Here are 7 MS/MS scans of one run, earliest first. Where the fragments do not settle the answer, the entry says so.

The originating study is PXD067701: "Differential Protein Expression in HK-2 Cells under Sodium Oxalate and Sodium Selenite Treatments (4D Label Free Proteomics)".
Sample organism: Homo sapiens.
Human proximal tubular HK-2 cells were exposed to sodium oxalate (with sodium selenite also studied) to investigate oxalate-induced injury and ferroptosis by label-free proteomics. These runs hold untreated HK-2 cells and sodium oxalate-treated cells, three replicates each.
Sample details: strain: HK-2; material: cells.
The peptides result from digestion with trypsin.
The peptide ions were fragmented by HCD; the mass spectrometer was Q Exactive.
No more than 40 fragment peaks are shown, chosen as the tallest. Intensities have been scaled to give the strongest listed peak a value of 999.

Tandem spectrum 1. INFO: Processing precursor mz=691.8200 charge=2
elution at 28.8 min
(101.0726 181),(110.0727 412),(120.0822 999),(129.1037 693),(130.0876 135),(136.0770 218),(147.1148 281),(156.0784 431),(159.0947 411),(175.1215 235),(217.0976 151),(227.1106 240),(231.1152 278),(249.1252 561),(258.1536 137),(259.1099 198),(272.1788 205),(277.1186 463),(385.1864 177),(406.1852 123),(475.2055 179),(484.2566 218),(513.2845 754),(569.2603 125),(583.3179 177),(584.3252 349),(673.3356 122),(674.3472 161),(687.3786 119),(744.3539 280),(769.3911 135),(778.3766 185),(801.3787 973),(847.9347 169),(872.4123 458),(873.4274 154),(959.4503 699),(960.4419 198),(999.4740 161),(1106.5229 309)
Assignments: imm. F at 120.0822 | y1 at 175.1215 | a2 at 249.1252 | b2-H2O at 259.1099 | y2 at 272.1788 | b2 at 277.1186 | b3-H2O at 406.1852 | y5 at 513.2845 | y6 at 584.3252 | y7 at 744.3539 | y8 at 801.3787 | y9 at 872.4123 | y10 at 959.4503 | y11 at 1106.5229
Proposed peptide: EFFSAGC[Carbamidomethyl]APGSPR - 99%
Theoretical neutral mass: 1381.6085 Da | Intensity explained: 53% | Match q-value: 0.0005

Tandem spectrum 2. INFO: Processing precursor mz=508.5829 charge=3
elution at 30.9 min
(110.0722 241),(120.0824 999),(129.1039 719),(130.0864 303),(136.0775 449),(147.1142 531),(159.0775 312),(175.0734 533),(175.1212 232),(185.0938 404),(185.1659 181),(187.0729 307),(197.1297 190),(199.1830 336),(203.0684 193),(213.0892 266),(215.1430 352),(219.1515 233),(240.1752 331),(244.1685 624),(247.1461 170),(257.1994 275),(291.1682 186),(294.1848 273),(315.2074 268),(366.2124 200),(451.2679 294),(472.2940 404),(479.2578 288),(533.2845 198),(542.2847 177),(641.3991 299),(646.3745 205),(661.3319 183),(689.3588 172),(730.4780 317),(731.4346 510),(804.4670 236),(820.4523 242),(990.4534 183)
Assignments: imm. H at 110.0722 | imm. F at 120.0824 | y1-H2O at 129.1039 | y1-NH3 at 130.0864 | imm. Y at 136.0775 | y1 at 147.1142 | a2 at 175.0734 | b2 at 203.0684 | y2 at 294.1848 | y8++ at 479.2578 | y11++ at 661.3319 | y7 at 820.4523
Proposed peptide: DSSNYHGQDLLFK - 85%
Theoretical neutral mass: 1522.7052 Da | Intensity explained: 39% | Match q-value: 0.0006

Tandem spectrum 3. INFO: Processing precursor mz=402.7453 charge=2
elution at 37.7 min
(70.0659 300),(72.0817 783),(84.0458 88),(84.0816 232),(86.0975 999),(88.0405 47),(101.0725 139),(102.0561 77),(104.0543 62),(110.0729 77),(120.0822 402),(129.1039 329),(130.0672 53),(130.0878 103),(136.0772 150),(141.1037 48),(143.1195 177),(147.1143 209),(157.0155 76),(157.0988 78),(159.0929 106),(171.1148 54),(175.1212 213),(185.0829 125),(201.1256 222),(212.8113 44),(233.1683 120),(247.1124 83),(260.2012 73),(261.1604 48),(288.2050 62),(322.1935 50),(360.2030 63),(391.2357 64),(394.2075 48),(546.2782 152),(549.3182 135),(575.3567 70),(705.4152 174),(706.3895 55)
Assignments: imm. V at 72.0817 | imm. L/I at 86.0975 | imm. F at 120.0822 | a2 at 129.1039 | b2 at 157.0988 | y1 at 175.1212 | y2 at 322.1935 | y4 at 549.3182 | y6 at 705.4152
Proposed peptide: VGVNIFR - 80%

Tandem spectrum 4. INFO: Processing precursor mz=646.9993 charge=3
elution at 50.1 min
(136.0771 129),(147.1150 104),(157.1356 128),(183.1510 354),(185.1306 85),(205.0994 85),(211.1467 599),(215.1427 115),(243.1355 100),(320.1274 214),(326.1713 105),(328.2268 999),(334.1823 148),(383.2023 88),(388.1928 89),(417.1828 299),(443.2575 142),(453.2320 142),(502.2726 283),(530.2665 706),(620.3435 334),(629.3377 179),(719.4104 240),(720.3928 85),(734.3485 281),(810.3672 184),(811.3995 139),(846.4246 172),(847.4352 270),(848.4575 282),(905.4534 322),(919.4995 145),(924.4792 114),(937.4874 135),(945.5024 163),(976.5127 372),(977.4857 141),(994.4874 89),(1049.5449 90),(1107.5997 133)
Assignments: y1 at 147.1150 | b7 at 810.3672 | y7 at 846.4246 | y15-NH3++ at 847.4352 | b8-H2O at 905.4534 | y8 at 945.5024 | b9 at 994.4874
Proposed peptide: EVSHWGNIAVEENVDLK - 85%
Theoretical neutral mass: 1937.9483 Da | Intensity explained: 15% | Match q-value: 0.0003

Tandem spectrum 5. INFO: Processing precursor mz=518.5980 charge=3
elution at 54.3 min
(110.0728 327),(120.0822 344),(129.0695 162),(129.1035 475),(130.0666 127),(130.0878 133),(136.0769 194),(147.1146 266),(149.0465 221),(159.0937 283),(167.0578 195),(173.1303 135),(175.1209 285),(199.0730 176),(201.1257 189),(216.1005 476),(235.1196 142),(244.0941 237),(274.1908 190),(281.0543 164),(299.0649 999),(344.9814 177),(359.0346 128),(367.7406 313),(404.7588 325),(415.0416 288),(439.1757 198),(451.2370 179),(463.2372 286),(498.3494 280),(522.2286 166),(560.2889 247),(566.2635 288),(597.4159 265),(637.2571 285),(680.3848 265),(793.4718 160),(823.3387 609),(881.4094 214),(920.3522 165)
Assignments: imm. H at 110.0728 | imm. F at 120.0822 | y1 at 175.1209 | b2 at 235.1196 | y3 at 451.2370 | b4 at 463.2372 | b5 at 560.2889 | y4 at 566.2635 | y7 at 881.4094
Proposed peptide: HPLDPIDTVDFER - 99%
Theoretical neutral mass: 1552.7522 Da | Intensity explained: 22% | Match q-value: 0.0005

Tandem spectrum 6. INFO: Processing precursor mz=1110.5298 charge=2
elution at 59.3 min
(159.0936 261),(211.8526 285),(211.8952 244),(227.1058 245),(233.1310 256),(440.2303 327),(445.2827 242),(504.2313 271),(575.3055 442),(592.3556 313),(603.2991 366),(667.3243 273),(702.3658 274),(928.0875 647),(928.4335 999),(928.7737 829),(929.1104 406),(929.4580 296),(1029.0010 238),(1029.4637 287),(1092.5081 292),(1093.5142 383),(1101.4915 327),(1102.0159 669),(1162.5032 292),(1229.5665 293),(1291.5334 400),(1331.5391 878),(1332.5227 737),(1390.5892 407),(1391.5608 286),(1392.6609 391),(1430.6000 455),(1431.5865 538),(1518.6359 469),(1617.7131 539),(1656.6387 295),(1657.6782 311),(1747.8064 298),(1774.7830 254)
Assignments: imm. W at 159.0936 | a2 at 233.1310 | internal-PWGV at 440.2303 | b4 at 504.2313 | a5 at 575.3055 | b5 at 603.2991 | b6 at 702.3658 | y17++ at 1029.0010 | prec-H2O++ at 1101.4915 | prec-NH3++ at 1102.0159 | y9 at 1162.5032 | y10 at 1291.5334 | y11 at 1390.5892 | y12 at 1518.6359 | y13 at 1617.7131
Proposed peptide: YPWGVVQVENENHC[Carbamidomethyl]DFVK - 80%

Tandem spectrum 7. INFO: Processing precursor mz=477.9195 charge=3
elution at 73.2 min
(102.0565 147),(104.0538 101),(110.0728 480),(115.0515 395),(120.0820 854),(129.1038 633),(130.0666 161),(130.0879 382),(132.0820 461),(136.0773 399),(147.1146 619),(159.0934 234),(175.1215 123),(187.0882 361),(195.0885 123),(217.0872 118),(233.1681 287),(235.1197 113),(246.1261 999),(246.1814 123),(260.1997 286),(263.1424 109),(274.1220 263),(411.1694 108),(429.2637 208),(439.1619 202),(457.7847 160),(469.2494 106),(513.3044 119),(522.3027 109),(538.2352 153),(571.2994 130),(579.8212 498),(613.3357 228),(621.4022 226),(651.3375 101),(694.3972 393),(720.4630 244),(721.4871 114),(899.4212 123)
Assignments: imm. E at 102.0565 | imm. H at 110.0728 | imm. F at 120.0820 | y1-H2O at 129.1038 | y1-NH3 at 130.0879 | y1 at 147.1146 | imm. W at 159.0934 | internal-GH at 195.0885 | a2 at 246.1261 | y2 at 260.1997 | b2 at 274.1220 | y7++ at 429.2637 | internal-DEGH at 439.1619 | y8++ at 457.7847 | y9-H2O++ at 513.3044 | y9++ at 522.3027 | y10-NH3++ at 571.2994 | y10++ at 579.8212 | y5 at 621.4022 | y6 at 720.4630
Proposed peptide: SWDEGHVLTFLK - 99%
Theoretical neutral mass: 1430.7194 Da | Intensity explained: 63% | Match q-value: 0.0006